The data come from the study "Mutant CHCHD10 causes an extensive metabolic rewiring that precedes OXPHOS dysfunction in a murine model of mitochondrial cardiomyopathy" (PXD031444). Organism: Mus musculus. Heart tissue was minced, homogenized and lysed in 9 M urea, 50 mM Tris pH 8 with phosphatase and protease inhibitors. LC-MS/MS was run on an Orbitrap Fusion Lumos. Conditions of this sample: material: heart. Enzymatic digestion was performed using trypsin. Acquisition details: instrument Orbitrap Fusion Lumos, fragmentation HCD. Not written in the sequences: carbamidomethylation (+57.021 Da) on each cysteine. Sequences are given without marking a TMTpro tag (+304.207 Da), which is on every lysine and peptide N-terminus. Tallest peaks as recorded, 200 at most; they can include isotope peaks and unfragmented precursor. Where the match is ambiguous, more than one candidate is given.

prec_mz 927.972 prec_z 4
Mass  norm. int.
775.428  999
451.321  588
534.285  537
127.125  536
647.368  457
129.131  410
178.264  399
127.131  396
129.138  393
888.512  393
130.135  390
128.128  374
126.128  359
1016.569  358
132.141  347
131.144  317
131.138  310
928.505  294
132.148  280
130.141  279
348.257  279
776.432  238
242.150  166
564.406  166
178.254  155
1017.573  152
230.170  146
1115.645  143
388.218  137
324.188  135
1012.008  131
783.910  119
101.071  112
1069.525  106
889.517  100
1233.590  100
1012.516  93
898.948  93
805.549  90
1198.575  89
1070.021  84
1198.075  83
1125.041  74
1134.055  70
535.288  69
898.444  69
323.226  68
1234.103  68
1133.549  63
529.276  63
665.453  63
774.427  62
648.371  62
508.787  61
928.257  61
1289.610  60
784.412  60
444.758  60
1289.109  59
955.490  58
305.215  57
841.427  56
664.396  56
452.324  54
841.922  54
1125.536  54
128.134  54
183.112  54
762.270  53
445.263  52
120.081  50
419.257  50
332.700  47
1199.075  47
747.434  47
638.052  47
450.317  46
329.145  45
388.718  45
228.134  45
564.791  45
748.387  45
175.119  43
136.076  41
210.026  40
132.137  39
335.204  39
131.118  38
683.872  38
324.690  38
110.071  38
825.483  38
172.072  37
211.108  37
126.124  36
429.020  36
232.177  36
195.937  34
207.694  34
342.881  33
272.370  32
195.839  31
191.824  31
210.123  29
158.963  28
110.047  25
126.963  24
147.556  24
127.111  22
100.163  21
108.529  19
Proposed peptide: NDLQLQVQAEQDNLNDAEERCDQ[Deamidated]LIK (0.70) or other (0.30)
Assignments: 101.071 [Imm-Q], 126.124 [reporter ion], 126.128 [reporter ion], 127.125 [reporter ion], 127.131 [reporter ion], 128.128 [reporter ion], 128.134 [reporter ion], 129.131 [reporter ion], 129.138 [reporter ion], 130.135 [reporter ion], 130.141 [reporter ion], 131.138 [reporter ion], 131.144 [reporter ion], 132.137 [reporter ion], 132.141 [reporter ion], 132.148 [reporter ion], 228.134 [int(QV)], 242.150 [int(LQ)], 305.215 [intact tag], 329.145 [int(QAE)], 419.257 [b1], 451.321 [y1], 452.324 [y1 iso1], 534.285 [b2], 535.288 [b2 iso1], 564.406 [y2], 647.368 [b3], 648.371 [b3 iso1], 683.872 [y8²⁺], 747.434 [a4], 748.387 [y9²⁺], 775.428 [b4], 776.432 [b4 iso1], 783.910 [y10²⁺], 784.412 [y10²⁺ iso1], 841.427 [y11²⁺], 841.922 [y11²⁺ iso1], 888.512 [b5], 889.517 [b5 iso1], 898.444 [y12²⁺], 898.948 [y12²⁺ iso1], 1012.008 [y14²⁺], 1012.516 [y14²⁺ iso1], 1016.569 [b6], 1017.573 [b6 iso1], 1069.525 [y15²⁺], 1070.021 [y15²⁺ iso1], 1115.645 [b7], 1125.041 [y16-NH3²⁺], 1125.536 [y16-NH3²⁺ iso1], 1133.549 [y16²⁺], 1134.055 [y16²⁺ iso1], 1198.075 [y17²⁺], 1198.575 [y17²⁺ iso1], 1199.075 [y17²⁺ iso2], 1233.590 [y18²⁺], 1289.109 [y19-NH3²⁺], 1289.610 [y19-NH3²⁺ iso1]